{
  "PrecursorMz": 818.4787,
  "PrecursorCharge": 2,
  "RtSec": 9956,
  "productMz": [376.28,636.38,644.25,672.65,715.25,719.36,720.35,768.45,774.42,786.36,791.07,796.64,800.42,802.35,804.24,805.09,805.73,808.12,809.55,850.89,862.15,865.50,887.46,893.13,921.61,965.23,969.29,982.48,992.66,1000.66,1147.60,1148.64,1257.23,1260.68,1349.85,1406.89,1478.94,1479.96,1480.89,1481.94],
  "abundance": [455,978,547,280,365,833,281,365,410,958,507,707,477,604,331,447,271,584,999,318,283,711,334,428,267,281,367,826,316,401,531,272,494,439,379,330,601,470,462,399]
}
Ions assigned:
| m/z | ion |
|---|---|
| 376.28 | y1 +K(tmt) |
| 636.38 | y3 +FL |
| 921.61 | y6 +ATL |
| 992.66 | y7 +A |
| 1349.85 | y10 +PME |
| 644.25 | b4 |
| 715.25 | b5 +A |
| 786.36 | b6 +A |
| 887.46 | b7 +T |
| 1000.66 | b8 +L |
| 1147.60 | b9 +F |
| 1260.68 | b10 +L |
| 982.48 | b8-H2O |
| 809.55 | parent-H2O 2+ |
| 1148.64 | b9 M+1 |
Possible peptides:
  (tmt)-GPMEAATLFLK(tmt)	99%
Modified residues: a TMT 6/10/11-plex tag on the N-terminus and a TMT 6/10/11-plex tag on K11
Formula: C70[13C]8H128N14[15N]2O19S
Error: -2.6 ppm
Intensity explained: 42%
Bond coverage: 8 of 10
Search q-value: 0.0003
Observed mass: 1634.943 Da

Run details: The sample was prepared from Homo sapiens. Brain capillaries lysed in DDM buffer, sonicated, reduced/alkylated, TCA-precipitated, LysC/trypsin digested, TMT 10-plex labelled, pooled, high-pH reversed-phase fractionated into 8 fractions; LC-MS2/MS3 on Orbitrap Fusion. Proteins were proteolysed with trypsin. Spectra were recorded on Orbitrap Fusion using CID fragmentation. Expect fragment mass errors of up to 0.5 m/z.